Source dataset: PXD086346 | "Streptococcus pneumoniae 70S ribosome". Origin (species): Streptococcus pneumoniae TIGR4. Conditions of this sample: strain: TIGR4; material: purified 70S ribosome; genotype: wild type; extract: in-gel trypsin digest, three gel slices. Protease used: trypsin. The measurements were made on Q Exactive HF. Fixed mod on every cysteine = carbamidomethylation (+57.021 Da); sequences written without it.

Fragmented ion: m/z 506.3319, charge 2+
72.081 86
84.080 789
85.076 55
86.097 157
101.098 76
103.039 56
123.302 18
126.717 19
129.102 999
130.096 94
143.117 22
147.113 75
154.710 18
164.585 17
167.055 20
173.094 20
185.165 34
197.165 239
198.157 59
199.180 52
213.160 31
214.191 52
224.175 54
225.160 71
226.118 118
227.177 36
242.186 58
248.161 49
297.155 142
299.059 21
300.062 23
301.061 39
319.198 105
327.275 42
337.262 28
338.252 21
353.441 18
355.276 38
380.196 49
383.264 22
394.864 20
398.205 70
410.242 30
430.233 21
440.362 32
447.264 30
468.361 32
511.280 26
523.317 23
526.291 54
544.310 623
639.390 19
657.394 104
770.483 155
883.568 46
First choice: KIILPQATK
Certainty: 99%
Modifications: none
Monoisotopic mass: 1010.6488 Da
Precursor error: +0.4 ppm
Bond coverage: 7 of 8
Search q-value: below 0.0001
Protein match: Amino acid ABC transporter, amino acid-binding protein/permease protein (SP_1241, A0A0H2UQ91)
Location: 641-649
Organism: Streptococcus pneumoniae
Peak identities:
ion	m/z
immonium K-NH3	84.08
immonium L/I	86.10
y1-H2O	129.10
y1	147.11
a2	214.19
b2-H2O	224.18
b2-NH3	225.16
b2	242.19
y2	248.16
int(PQA)	297.16
y3	319.20
a3	327.28
b3-H2O	337.26
b3	355.28
int(PQAT)	398.21
int(LPQA)	410.24
y4-NH3	430.23
a4	440.36
b4	468.36
y5	544.31
y6-H2O	639.39
y6	657.39
y7	770.48
y8	883.57